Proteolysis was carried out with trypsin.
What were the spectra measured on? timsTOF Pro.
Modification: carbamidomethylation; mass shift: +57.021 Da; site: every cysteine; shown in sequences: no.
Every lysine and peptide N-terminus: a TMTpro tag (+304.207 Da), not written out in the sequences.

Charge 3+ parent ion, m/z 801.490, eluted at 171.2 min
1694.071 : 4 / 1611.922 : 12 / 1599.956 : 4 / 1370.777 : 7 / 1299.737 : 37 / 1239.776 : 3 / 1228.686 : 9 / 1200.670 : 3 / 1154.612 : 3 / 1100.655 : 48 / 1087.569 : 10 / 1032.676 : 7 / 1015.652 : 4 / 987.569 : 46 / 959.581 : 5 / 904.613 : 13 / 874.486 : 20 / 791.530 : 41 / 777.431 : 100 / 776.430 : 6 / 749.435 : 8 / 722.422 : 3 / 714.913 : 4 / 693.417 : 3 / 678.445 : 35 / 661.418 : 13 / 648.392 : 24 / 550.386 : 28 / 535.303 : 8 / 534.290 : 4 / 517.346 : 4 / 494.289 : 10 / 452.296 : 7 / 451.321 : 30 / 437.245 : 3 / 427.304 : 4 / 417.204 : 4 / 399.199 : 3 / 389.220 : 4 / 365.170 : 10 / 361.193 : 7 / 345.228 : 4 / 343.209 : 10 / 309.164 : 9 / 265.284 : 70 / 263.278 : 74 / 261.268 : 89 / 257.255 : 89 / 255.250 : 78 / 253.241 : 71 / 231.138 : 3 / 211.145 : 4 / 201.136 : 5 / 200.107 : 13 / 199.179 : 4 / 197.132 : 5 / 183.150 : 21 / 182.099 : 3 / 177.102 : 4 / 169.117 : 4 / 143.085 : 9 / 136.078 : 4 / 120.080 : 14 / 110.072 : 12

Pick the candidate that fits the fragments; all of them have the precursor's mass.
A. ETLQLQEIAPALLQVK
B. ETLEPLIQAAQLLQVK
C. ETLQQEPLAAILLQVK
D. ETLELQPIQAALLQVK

ETLEPLIQAAQLLQVK, candidate B.

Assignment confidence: near certain, 99%
Interpreted peaks:
- y1, 451.32
- y2, 550.39
- y3, 678.45
- y4, 791.53
- y5, 904.61
- y6, 1032.68
- b2, 535.30
- b3, 648.39
- b4, 777.43
- b5, 874.49
- b6, 987.57
- b7, 1100.66
- b9, 1299.74
- b10, 1370.78
- b12, 1611.92
- y3-NH3, 661.42
- y6-NH3, 1015.65
- a4, 749.44
- QAAQ internal, 399.20